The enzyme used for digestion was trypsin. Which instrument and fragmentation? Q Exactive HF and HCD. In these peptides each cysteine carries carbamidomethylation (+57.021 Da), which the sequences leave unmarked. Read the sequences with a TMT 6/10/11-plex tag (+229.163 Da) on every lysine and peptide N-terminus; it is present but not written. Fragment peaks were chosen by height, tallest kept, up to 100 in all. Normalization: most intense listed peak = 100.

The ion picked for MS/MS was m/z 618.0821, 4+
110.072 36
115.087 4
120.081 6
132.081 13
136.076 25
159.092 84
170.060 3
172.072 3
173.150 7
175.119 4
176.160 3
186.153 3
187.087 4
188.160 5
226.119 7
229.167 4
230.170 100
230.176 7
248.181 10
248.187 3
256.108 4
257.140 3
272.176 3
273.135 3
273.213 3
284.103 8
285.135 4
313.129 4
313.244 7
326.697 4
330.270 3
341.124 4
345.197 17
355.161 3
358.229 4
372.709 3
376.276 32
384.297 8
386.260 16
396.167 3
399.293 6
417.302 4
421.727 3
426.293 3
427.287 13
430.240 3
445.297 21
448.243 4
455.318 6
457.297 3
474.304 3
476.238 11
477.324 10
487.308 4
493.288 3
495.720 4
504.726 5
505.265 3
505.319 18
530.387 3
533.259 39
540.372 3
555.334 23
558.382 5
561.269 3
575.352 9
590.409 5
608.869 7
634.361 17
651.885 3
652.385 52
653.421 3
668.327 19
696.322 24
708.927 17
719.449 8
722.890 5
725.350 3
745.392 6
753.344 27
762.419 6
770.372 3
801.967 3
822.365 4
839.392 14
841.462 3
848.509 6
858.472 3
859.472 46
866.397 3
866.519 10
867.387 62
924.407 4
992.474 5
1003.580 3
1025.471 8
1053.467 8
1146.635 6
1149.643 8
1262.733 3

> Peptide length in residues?
Length: 15 residues.

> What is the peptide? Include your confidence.
DMGYGNWISKPQEEK
ID confidence: 0.99

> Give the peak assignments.
376.276 y1+; 505.319 y2+; 634.361 y3+; 762.419 y4+; 859.472 y5+; 430.240 y5++; 608.869 y6++; 652.385 y7++; 708.927 y8++; 801.967 y9++; 345.197 b1+; 476.238 b2+; 533.259 b3+; 696.322 b4+; 753.344 b5+; 867.387 b6+; 1053.467 b7+; 487.308 y2-H2O+; 745.392 y4-NH3+; 372.709 y4-H2O++; 841.462 y5-H2O+; 421.727 y5-NH3++; 448.243 a2+; 505.265 a3+; 668.327 a4+; 725.350 a5+; 839.392 a6+; 1025.471 a7+; 172.072 int(GN); 226.119 int(PQ); 355.161 int(PQE); 417.302 int(SK-CO); 427.287 int(SK-H2O); 445.297 int(SK); 455.318 int(KP); 540.372 int(ISK-H2O); 558.382 int(ISK); 136.076 Y immonium; 159.092 W immonium; 230.170 tag ion

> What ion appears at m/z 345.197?
Peak m/z 345.197 -> b1+: the first residue (D), charge 1+.

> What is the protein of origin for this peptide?
Double-stranded RNA-specific adenosine deaminase (ADAR, P55265), residues 1205 to 1219.

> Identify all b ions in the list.
b1, b2, b3, b4, b5, b6 and b7.

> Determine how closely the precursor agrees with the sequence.
We calculate m/z 618.0817, so the error is +0.6 ppm.